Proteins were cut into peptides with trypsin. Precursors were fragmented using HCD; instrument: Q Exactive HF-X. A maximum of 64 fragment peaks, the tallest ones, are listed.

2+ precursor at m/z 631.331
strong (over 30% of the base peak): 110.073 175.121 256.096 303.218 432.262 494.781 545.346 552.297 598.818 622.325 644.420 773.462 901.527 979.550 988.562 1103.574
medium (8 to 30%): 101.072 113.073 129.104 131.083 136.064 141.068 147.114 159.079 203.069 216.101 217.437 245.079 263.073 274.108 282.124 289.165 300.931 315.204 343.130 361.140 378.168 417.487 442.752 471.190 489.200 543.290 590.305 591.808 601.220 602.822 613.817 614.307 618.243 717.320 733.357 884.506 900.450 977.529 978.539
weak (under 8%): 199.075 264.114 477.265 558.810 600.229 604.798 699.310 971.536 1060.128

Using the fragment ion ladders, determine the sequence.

With a charge of 2+, the precursor at m/z 631.331 amounts to 1260.647 Da as a neutral molecule.

From the C-terminus, the y series, with water plus one proton (19.018) as its origin:
y1 175.121: +156.103 = R
y2 303.218: +128.097 = K
y3 432.262: +129.044 = E
y4 545.346: +113.084 = L/I
y5 644.420: +99.074 = V
y6 773.462: +129.042 = E
y7 901.527: +128.065 = Q
y8 988.562: +87.035 = S
y9 1103.574: +115.012 = D
From the end of the y ladder to the whole peptide (MH+): 158.08 = tentatively A + S, or G + T, order unknown

The b ions, taken from the N-terminus, build up from a proton (1.007):
b2 159.079: +158.072 = tentatively A + S, or G + T, order unknown
b3 274.108: +115.029 = D
b4 361.140: +87.032 = S
b5 489.200: +128.060 = Q
b6 618.243: +129.043 = E
b7 717.320: +99.077 = V

So far the sequence reads [158.072]DSQEVLEKR, with masses in place of the unread parts. I and L are not distinguished.

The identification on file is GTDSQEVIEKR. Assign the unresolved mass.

GT accounts for the 158.072 gap (calc. 158.069).
Calculated mass 1260.631 Da; observed 1260.647 Da.

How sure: 0.99
Fragment annotation:
773.462 → y6
644.420 → y5
545.346 → y4
303.218 → y2
494.781 → y8^2
175.121 → y1
432.262 → y3
622.325 → precursor-H2O^2
256.096 → b3-H2O
552.297 → y9^2
901.527 → y7
1103.574 → y9
988.562 → y8
141.068 → b2-H2O
159.079 → b2
216.101 → int SQ
131.083 → a2
361.140 → b4
442.752 → y7-NH3^2
602.822 → y10^2
274.108 → b3
884.506 → y7-NH3
203.069 → int DS
471.190 → b5-H2O
343.130 → b4-H2O
618.243 → b6
717.320 → b7
101.072 → imm. Q
489.200 → b5
601.220 → b6-NH3
543.290 → y9-H2O^2
971.536 → y8-NH3
699.310 → b7-H2O
600.229 → b6-H2O